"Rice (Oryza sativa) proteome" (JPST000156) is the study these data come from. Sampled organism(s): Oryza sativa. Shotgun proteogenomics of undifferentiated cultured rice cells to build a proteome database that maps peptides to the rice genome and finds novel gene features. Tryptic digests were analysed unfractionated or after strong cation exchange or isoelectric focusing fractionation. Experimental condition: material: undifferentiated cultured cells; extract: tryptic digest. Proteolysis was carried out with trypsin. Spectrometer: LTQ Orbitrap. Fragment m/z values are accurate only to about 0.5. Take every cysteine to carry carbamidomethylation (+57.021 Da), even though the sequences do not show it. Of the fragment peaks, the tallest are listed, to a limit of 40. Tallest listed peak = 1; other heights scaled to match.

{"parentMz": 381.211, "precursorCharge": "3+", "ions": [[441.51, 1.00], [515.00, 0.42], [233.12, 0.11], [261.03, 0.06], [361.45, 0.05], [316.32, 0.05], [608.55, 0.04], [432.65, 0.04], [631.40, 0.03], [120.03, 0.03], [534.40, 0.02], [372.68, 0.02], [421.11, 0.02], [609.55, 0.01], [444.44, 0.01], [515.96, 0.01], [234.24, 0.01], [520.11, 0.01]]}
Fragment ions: 608.55 y5, 361.45 y6++ +I, 441.51 y7++ +C, 515.00 y8++ +F, 261.03 b2 +LF, 233.12 a2, 120.03 imm. F, 609.55 y5 M+1
Proposed sequence: LFCIGFTKR (confidence 0.99)
Theoretical neutral mass: 1140.6114 Da | Share of listed intensity explained: 88% | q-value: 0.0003